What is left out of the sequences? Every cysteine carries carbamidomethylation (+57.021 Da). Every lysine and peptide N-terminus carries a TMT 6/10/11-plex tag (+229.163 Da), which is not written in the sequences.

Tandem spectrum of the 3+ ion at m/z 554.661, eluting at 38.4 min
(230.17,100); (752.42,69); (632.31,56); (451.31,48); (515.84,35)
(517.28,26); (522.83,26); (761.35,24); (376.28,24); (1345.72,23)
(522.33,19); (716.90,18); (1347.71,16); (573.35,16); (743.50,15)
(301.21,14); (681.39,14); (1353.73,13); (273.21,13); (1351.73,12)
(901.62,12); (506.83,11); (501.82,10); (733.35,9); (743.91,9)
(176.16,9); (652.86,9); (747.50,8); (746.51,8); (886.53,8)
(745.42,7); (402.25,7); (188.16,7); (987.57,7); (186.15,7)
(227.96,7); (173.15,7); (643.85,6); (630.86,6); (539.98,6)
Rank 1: ATDDEPAKK 0.99
Modifications: only the fixed ones
Chemical formula: C64[13C]12H127N14[15N]3O23
Calculated monoisotopic mass: 1660.9604 Da
Matched intensity: 57%
Backbone bonds with an ion: 6 of 8
From protein: Large ribosomal subunit protein uL22 (RpL17, Q9W3W8)
Order taken from the database: P6-K8
Annotation:
(230.17,100) "cleaved tag"; (752.42,69) "?"; (632.31,56) "b4"; (451.31,48) "y4++"; (515.84,35) "y5++"
(517.28,26) "b3"; (522.83,26) "?"; (761.35,24) "b5"; (376.28,24) "y1"; (1345.72,23) "?"
(522.33,19) "?"; (716.90,18) "?"; (1347.71,16) "?"; (573.35,16) "y6++"; (743.50,15) "?"
(301.21,14) "b1"; (681.39,14) "y8++"; (1353.73,13) "?"; (273.21,13) "a1"; (1351.73,12) "?"
(901.62,12) "y4"; (506.83,11) "y5-H2O++"; (501.82,10) "?"; (733.35,9) "a5"; (743.91,9) "?"
(176.16,9) "?"; (652.86,9) "?"; (747.50,8) "?"; (746.51,8) "?"; (886.53,8) "?"
(745.42,7) "?"; (402.25,7) "b2"; (188.16,7) "?"; (987.57,7) "?"; (186.15,7) "?"
(227.96,7) "?"; (173.15,7) "?"; (643.85,6) "b8++"; (630.86,6) "y7++"; (539.98,6) "?"

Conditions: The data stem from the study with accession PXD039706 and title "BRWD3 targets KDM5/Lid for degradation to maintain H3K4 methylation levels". Organism of origin: Drosophila melanogaster. Sample conditions: material: embryos; time: 18-24 h after egg laying; extract: anti-HA immunoprecipitation; mixed conditions: BRWD3-HA IP and Oregon-R control IP, 3 replicates each. Digestion enzyme: trypsin. Fragmentation by HCD; spectra measured on Orbitrap Fusion.